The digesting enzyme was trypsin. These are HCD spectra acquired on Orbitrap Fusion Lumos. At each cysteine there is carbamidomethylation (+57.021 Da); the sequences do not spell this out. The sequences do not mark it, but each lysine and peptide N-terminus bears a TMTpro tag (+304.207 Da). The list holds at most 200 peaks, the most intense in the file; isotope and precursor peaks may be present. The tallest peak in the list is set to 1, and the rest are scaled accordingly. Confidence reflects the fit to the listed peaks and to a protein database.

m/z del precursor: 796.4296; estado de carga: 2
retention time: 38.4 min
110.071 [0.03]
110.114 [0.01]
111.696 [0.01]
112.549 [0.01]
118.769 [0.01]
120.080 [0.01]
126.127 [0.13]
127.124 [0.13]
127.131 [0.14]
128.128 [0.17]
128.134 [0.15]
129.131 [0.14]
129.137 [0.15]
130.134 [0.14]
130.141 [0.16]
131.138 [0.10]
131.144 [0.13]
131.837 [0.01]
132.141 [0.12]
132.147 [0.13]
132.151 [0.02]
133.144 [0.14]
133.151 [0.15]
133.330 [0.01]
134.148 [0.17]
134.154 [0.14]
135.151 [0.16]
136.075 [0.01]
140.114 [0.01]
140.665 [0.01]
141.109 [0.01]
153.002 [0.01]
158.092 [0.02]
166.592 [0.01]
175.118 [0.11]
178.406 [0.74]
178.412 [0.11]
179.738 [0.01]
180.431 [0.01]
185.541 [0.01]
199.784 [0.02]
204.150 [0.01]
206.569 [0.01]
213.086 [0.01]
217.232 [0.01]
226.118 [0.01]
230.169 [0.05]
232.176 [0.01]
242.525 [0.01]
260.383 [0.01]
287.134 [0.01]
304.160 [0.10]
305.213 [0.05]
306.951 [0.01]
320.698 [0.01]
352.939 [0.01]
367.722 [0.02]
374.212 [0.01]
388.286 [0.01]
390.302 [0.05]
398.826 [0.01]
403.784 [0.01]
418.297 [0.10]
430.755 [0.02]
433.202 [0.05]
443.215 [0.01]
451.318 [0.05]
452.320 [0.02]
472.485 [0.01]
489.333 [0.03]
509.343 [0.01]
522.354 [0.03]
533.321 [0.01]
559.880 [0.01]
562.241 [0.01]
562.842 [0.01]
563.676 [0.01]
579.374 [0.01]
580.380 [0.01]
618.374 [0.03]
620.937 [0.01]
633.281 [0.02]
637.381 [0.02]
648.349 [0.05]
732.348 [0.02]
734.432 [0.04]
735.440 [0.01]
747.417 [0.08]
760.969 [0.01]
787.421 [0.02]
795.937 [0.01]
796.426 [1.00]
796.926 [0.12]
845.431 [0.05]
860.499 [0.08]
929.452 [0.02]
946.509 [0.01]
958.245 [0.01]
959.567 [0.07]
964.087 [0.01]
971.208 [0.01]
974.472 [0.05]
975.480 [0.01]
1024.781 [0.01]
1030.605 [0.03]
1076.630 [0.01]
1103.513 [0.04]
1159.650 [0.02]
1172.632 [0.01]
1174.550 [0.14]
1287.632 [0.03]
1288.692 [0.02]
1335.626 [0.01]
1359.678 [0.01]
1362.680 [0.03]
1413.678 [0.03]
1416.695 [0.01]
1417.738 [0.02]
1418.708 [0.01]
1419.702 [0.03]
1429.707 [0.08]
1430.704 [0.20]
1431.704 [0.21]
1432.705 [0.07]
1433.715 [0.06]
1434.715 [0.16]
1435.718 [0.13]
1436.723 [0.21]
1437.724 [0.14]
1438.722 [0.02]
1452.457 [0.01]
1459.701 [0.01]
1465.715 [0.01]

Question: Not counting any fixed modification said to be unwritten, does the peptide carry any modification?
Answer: Modifications to report: none.

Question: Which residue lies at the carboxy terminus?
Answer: Residue: arginine (R).

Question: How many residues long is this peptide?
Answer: 11 residues long.

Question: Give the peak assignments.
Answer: 796.426 -> precursor++, 128.128 -> reporter, 134.148 -> reporter, 135.151 -> reporter, 130.141 -> reporter, 129.137 -> reporter, 128.134 -> reporter, 133.151 -> reporter, 133.144 -> reporter, 129.131 -> reporter, 130.134 -> reporter, 1174.550 -> y10, 134.154 -> reporter, 127.131 -> reporter, 132.147 -> reporter, 127.124 -> reporter, 131.144 -> reporter, 126.127 -> reporter, 132.141 -> reporter, 796.926 -> precursor++ 13C, 175.118 -> y1, 304.160 -> y2, 418.297 -> b1, 131.138 -> reporter, 747.417 -> b4, 860.499 -> b5, 959.567 -> b6, 390.302 -> a1, 974.472 -> y8, 305.213 -> intact tag, 433.202 -> y3, 845.431 -> y7, 1103.513 -> y9, 1030.605 -> b7, 618.374 -> b3, 489.333 -> b2, 633.281 -> y5, 1159.650 -> b8, 1288.692 -> b9, 787.421 -> precursor-H2O++, 132.151 -> reporter, 158.092 -> y1-NH3, 1417.738 -> b10, 732.348 -> y6, 287.134 -> y2-NH3, 975.480 -> y8 13C, 562.241 -> y4

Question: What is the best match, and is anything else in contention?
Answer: LAEELVAEEER
Certainty: confident, 99%